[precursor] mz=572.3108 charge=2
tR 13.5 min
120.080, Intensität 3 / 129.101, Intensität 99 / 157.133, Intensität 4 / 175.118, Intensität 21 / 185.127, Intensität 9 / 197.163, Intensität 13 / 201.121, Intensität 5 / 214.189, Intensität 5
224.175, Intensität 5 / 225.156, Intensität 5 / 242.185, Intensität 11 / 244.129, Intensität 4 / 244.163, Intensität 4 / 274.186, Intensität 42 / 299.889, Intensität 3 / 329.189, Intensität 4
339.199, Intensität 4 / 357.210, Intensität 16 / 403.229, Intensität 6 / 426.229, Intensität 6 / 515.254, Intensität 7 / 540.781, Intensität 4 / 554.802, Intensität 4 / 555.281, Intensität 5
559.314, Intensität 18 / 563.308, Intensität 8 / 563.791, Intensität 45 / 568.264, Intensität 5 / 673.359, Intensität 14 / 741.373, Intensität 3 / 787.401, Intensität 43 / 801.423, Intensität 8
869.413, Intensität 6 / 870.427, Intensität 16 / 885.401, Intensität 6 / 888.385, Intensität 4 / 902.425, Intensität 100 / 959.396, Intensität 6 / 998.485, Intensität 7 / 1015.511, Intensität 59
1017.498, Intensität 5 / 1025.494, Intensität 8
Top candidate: KLDNNGVEVR - near certain
Molecular formula: C47H82N16O17
Error: +2.3 ppm
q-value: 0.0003
Observed mass: 1142.607 Da
Peak assignments:
mz,ion
175.12,y1
274.19,y2
403.23,y3
559.31,y5
673.36,y6
787.40,y7
902.43,y8
1015.51,y9
242.19,b2
357.21,b3
870.43,b8
885.40,y8-NH3
998.49,y9-NH3
224.18,b2-H2O
225.16,b2-NH3
339.20,b3-H2O
568.26,b5-NH3
214.19,a2
563.79,p-NH3^2

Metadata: Digestion was done with trypsin. Data were collected with HCD fragmentation on Orbitrap Exploris 480.